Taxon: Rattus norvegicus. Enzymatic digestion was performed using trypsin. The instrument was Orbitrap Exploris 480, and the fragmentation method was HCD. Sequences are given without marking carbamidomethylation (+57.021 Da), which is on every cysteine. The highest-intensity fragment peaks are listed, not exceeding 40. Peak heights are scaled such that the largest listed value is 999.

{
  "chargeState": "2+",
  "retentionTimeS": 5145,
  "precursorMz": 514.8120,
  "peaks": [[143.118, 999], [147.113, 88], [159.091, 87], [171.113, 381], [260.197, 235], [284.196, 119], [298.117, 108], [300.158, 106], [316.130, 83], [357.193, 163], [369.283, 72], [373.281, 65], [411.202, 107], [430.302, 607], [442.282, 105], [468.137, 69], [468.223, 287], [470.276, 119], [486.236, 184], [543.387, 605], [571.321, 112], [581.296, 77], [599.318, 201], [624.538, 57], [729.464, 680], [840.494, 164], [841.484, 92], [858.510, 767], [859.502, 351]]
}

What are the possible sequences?
GLEWVALIK
ID confidence: 99%

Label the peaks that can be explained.
a2 at 143.118, y1 at 147.113, Imm-W at 159.091, b2 at 171.113, y2 at 260.197, int. VAL at 284.196, int. EW-H2O at 298.117, b3 at 300.158, int. EW at 316.130, int. WVA at 357.193, y3 at 373.281, b4-H2O at 468.223, int. WVAL at 470.276, b4 at 486.236, y5 at 543.387, y6 at 729.464, y7-H2O at 840.494, y7-NH3 at 841.484, y7 at 858.510

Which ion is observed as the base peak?
That peak, m/z 143.118, is a2: the first 2 residues (GL), charge 1+, minus CO.

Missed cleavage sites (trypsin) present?
No missed sites.

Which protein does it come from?
Ig-like domain-containing protein (A0ABK0LDR5), residues 44 to 52.

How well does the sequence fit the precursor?
Compared with the calculated m/z (514.8106), the error amounts to +2.7 ppm.